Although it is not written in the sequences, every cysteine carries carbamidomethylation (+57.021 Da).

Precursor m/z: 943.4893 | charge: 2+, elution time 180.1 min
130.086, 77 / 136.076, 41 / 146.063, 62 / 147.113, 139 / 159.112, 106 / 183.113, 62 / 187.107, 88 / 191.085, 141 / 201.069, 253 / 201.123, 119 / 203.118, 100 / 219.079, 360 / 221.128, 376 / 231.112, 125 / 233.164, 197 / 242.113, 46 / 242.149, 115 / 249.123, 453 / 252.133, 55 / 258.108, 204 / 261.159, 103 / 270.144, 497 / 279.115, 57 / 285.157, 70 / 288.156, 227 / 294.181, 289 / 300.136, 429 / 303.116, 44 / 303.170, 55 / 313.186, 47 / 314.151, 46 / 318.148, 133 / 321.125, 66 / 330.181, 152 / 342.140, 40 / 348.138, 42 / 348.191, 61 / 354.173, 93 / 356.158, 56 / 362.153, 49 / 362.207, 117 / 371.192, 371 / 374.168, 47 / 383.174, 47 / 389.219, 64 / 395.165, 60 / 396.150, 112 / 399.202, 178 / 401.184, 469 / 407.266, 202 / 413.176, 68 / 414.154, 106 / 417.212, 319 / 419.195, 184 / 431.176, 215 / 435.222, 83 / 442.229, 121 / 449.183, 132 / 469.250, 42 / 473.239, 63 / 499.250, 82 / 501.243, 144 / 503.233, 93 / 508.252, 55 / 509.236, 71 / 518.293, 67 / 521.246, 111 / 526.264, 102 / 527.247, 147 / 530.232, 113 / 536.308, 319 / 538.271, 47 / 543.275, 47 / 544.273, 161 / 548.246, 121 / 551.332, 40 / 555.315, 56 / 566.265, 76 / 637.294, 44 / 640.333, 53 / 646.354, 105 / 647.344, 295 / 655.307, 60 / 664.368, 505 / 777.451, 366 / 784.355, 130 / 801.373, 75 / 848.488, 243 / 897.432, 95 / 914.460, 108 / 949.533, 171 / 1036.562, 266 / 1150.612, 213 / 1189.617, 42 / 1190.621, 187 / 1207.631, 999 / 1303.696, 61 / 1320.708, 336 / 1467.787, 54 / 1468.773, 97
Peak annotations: y1 +K at 147.113, y2 +F at 294.181, y3 +L at 407.266, y4 +E at 536.308, y5 +Q at 664.368, y6 +I at 777.451, y7 +A at 848.488, y8 +T at 949.533, y9 +S at 1036.562, y10 +N at 1150.612, y11 +G at 1207.631, y12 +I at 1320.708, y13 +F at 1467.787, b2 +MS at 219.079, b3 +V at 318.148, b4 +T at 419.195, b5 +F at 566.265, y1-NH3 at 130.086, y4-H2O at 518.293, y5-H2O at 646.354, y5-NH3 at 647.344, y11-H2O at 1189.617, y12-NH3 at 1303.696, b2-H2O at 201.069, b3-H2O at 300.136, b4-H2O at 401.184, a2 at 191.085, a5 at 538.271, internal SV-CO at 159.112, internal VT-H2O at 183.113, internal SV at 187.107, internal VT at 201.123, internal TF-CO at 221.128, internal TF-H2O at 231.112, internal FI-CO at 233.164, internal IQ at 242.149, internal TF at 249.123, internal QE at 258.108, internal FI at 261.159, internal SVT-H2O at 270.144, internal IGN at 285.157, internal SVT at 288.156, internal AIQ at 313.186, internal VTF-H2O at 330.181, internal VTF at 348.191, internal TFI at 362.207, internal IQE at 371.192, internal NSTA at 374.168, internal SVTF at 435.222, internal AIQE at 442.229
Candidate peptides:
1) MSVTFIGNSTAIQELFK | confident
PTMs: none
Molecular formula: C85H136N20O26S
Monoisotopic mass: 1884.9655 Da
Bonds covered: 15 of 16
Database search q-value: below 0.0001
Order not fixed by the main ion series: M1-S2

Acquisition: The sample was obtained from Schistosoma mansoni. Sample conditions: material: male head; time: adult, 45 days after mouse infection; sex: male. The peptides come from proteins digested with trypsin.